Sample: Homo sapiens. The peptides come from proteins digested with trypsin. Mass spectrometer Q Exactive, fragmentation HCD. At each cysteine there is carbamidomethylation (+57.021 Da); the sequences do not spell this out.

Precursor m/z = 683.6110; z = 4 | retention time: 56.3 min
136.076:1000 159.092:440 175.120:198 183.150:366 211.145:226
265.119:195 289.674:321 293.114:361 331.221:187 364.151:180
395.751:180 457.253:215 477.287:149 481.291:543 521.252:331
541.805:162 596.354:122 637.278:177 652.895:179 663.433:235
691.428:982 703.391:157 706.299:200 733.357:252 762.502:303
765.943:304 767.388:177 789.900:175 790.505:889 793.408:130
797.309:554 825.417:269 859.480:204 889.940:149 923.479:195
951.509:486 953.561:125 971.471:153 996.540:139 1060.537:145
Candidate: RPAGVPLVYEALSW[+3.9949]QHGVFVGAAM[+15.9949]R [0.85]
Share of listed intensity explained: 70%
Cleavages seen: 13 of 24
Protein: Phosphoenolpyruvate carboxykinase, cytosolic [GTP] (PCK1, P35558)
Protein positions: 437-461
Observed mass: 2730.415 Da
Residues whose order the peaks leave open: R1-V5, S13-Q15, G17-V18, F19-V20, G21-M24
Fragment annotation: imm Y (136.08); b7 (691.43); b5 (481.29); imm W (159.09); internal PL-CO (183.15); internal YE (293.11); y5 (521.25); b6^2+ (289.67); y15^2+ (825.42); y13^2+ (733.36); a7 (663.43); internal PL (211.15); y5-CH4SO (457.25); y9-CH4SO (859.48); y1 (175.12); internal YE-CO (265.12); y9 (923.48); internal YEA (364.15); b8^2+ (395.75); y7 (767.39); y14^2+ (789.90); b10^2+ (541.81); y7-CH4SO (703.39); y17^2+ (971.47); y16^2+ (889.94); b9^2+ (477.29); y10 (1060.54); y10-CH4SO (996.54); b9 (953.56)